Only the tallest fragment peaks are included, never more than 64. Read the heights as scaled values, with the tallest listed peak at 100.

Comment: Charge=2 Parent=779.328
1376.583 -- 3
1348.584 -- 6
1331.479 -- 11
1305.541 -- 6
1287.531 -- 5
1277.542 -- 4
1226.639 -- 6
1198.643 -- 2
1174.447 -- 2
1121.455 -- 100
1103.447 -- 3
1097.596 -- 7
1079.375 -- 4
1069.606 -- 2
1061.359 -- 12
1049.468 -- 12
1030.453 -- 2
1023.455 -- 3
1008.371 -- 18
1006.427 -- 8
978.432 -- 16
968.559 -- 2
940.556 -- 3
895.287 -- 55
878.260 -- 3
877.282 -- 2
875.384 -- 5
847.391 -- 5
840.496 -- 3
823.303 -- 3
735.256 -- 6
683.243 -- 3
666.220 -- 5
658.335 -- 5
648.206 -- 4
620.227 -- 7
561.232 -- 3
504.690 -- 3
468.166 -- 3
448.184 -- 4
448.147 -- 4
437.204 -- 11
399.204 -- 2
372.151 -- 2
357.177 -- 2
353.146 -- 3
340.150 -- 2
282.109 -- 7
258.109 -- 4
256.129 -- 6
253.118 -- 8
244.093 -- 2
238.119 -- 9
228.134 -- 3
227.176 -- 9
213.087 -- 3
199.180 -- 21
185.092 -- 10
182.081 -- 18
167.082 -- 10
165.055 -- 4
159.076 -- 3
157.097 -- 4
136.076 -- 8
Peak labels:
1121.455 b9
199.180 a2
182.081 y1
978.432 a8
1331.479 y11
437.204 y4
167.082 internal-PS-18
185.092 internal-PS
227.176 b2
238.119 internal-PSA-18
136.076 Y immonium
253.118 y2
1006.427 b8
1305.541 b11
1348.584 a12
256.129 internal-PSA
875.384 b7
847.391 a7
658.335 b5
1287.531 b11-18
1277.542 a11
157.097 internal-PS-28
213.087 internal-DP
561.232 b9^2
1376.583 b12
1103.447 b9-18
159.076 internal-SA
340.150 y3
Call: IIC(+57.02)DRGC(+57.02)MDPSAY - 99%
Monoisotopic mass: 1556.6422 Da | Explained intensity: 58% | Protein match: NadR/Ttd14 AAA domain-containing protein (unc-132, O01619) | Measured neutral mass: 1556.641 Da

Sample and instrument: The sample is from Caenorhabditis elegans. The study asks whether the disordered C-terminal domain of the synaptonemal complex protein SYP-4 carries phosphorylation sites that regulate meiotic crossovers in C. elegans. HA-tagged SYP-4 was immunoprecipitated from meiotic nuclei of synchronised young adults (three biological replicates; two trypsin-digested, one chymotrypsin-digested) and analysed for phosphosites. There are no treatment or genotype comparisons. The peptides come from proteins digested with chymotrypsin.